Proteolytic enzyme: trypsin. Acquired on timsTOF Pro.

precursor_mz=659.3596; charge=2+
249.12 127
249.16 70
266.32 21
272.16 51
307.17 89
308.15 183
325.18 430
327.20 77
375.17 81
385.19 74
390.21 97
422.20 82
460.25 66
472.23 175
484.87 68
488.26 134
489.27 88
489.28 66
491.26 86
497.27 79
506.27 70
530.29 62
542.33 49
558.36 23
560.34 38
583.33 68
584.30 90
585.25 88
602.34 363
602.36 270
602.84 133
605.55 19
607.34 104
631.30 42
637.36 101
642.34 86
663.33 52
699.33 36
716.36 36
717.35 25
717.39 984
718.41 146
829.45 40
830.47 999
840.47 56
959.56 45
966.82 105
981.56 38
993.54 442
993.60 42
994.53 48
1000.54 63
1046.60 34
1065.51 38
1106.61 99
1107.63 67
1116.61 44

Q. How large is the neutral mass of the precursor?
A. Neutral mass = 2 × (m/z − 1.00728) = 1316.705 Da.

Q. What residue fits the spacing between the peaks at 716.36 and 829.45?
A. The two peaks differ by 113.09; this matches leucine or isoleucine (L/I), residue mass 113.08.

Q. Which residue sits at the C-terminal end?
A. Residue: arginine (R).

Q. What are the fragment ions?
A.
- 307.17: b3-H2O
- 325.18: b3
- 390.21: y4
- 460.25: a4
- 488.26: b4
- 489.28: y5
- 497.27: y9²⁺
- 583.33: b5-H2O
- 584.30: b5-NH3
- 602.34: y11²⁺
- 602.36: y6
- 699.33: b6-NH3
- 716.36: b6
- 717.39: y7
- 829.45: b7
- 830.47: y8
- 981.56: b9-H2O
- 993.54: y9
- 1106.61: y10

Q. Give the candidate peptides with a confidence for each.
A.
* NPLYLDLVASGR 90%
* NPLYIDLVASGR 10%

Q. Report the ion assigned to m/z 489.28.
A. Ion: y5. m/z: 489.28. Corresponds to the last 5 residues (VASGR), charge 1+.

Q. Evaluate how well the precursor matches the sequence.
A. That is an error of -3.2 ppm, since the calculated m/z is 659.3617.

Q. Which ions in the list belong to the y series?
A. y4, y5, y6, y7, y8, y9, y10 and y11.

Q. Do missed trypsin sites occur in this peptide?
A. None present.